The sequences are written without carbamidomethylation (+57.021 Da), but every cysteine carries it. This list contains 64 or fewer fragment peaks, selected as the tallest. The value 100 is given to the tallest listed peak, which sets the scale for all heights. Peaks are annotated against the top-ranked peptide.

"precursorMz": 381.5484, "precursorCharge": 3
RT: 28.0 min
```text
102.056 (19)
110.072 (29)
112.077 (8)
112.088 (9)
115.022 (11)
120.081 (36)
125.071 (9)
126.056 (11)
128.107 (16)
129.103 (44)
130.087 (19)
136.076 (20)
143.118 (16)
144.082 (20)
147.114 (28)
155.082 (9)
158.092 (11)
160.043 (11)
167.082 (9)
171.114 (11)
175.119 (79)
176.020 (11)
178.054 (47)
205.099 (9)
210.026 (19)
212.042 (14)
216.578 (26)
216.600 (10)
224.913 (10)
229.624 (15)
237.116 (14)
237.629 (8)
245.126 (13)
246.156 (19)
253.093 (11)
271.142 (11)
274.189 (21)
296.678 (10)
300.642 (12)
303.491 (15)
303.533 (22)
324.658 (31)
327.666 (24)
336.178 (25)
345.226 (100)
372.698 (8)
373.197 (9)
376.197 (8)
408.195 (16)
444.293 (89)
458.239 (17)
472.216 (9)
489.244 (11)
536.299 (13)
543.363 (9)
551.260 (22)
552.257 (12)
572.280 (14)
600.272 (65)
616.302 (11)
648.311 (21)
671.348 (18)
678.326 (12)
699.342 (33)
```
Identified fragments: 175.119 (y1+); 274.189 (y2+); 345.226 (y3+); 444.293 (y4+); 543.363 (y5+); 536.299 (y9++); 472.216 (b4+); 600.272 (b5+); 300.642 (b5++); 699.342 (b6+); 158.092 (y1-NH3+); 572.280 (a5+); 671.348 (a6+); 102.056 (immonium E); 112.088 (immonium R-NH3)
Putative IDs: {"ADREQVVAVR": "confident, 99%"}
Mods: none
Calculated monoisotopic mass: 1141.6204 Da
Mass error: +2.6 ppm
Share of listed intensity explained: 38%
Order not fixed by the main ion series: D2-E4

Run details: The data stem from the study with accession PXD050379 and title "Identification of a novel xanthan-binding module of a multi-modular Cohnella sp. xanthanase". The sample was taken from Cohnella sp. Conditions of this sample: strain: 56 VKM B-36720; genome: JAZDQE000000000; material: culture supernatant (secretome); extract: in-gel tryptic digest. Proteins were digested with trypsin. MS2 spectra: HCD, acquired on Q Exactive HF.